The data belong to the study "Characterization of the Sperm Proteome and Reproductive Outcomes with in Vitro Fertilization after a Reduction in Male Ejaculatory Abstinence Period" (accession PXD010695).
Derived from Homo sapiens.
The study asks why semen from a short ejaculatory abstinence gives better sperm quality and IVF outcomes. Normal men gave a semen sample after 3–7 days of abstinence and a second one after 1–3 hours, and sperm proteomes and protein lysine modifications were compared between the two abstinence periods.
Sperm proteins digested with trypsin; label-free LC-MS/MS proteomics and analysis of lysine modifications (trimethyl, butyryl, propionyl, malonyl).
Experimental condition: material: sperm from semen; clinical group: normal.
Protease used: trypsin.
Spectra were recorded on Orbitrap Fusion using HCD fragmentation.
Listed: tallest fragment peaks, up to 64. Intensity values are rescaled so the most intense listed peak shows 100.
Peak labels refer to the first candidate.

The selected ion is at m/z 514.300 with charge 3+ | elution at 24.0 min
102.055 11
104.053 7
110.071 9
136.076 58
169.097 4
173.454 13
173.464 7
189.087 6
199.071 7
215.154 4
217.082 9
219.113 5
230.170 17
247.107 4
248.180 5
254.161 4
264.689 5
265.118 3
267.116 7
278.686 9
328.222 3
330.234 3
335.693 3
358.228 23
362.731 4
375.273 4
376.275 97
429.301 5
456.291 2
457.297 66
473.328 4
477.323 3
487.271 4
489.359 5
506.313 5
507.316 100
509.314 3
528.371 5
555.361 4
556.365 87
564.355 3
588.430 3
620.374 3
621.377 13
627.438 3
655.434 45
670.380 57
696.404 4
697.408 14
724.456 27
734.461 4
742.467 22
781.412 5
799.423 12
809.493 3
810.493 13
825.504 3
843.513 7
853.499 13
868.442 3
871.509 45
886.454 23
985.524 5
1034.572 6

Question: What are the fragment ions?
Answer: 376.275 (y1 +K[+229.1629]); 507.316 (y2 +M); 254.161 (y2(2+)); 670.380 (y3 +Y); 335.693 (y3(2+)); 799.423 (y4 +E); 886.454 (y5 +S); 985.524 (y6 +V); 358.228 (b1 +[+229.1629]-Q); 457.297 (b2 +V); 556.365 (b3 +V); 655.434 (b4 +V); 742.467 (b5 +S); 871.509 (b6 +E); 1034.572 (b7 +Y); 781.412 (y4-H2O); 868.442 (y5-H2O); 724.456 (b5-H2O); 853.499 (b6-H2O); 330.234 (a1); 429.301 (a2); 528.371 (a3); 627.438 (a4); 843.513 (a6); 189.087 (internal SE-CO); 199.071 (internal SE-H2O); 217.082 (internal SE); 102.055 (Imm-E); 104.053 (Imm-M); 136.076 (Imm-Y); 230.170 (whole tag)

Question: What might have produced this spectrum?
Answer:
#1 [+229.1629]-QVVVSEYMK[+229.1629]	firm

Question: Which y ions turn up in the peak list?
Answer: y1, y2, y3, y4, y5 and y6.

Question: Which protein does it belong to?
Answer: Probable E3 ubiquitin-protein ligase TRIML1 (TRIML1, Q8N9V2), residues 176 to 184.